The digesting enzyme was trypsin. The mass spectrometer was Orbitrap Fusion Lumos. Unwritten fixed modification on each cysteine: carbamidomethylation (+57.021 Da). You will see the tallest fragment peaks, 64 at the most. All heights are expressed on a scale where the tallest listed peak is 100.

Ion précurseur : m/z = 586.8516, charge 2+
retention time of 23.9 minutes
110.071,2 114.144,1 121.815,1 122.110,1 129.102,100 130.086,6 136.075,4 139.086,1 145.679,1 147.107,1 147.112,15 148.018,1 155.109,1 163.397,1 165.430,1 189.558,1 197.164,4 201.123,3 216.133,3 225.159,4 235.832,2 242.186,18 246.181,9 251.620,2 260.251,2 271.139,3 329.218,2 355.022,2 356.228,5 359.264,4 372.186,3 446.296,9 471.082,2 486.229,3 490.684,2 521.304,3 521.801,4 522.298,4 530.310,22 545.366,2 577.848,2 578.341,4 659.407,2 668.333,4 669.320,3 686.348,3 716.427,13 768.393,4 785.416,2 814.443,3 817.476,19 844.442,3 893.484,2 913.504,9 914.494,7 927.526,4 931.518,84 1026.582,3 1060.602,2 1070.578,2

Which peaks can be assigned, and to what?
147.112 -> y1 +K | 246.181 -> y2 +V | 359.264 -> y3 +L | 446.296 -> y4 +S | 545.366 -> y5 +V | 659.407 -> y6 +N | 716.427 -> y7 +G | 817.476 -> y8 +T | 931.518 -> y9 +N | 530.310 -> y10²⁺ +K | 242.186 -> b2 +LK | 356.228 -> b3 +N | 814.443 -> b8 | 927.526 -> b9 +L | 1026.582 -> b10 +V | 129.102 -> y1-H2O | 130.086 -> y1-NH3 | 913.504 -> y9-H2O | 914.494 -> y9-NH3 | 521.304 -> y10-H2O²⁺ | 521.801 -> y10-NH3²⁺ | 225.159 -> b2-NH3 | 577.848 -> precursor-H2O²⁺ | 578.341 -> precursor-NH3²⁺ | 201.123 -> SL internal | 271.139 -> GNV internal | 372.186 -> TGNV internal | 522.298 -> y10-NH3²⁺ M+1

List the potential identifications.
LKNTGNVSLVK
Probability correct: 99%
Could also be: n/a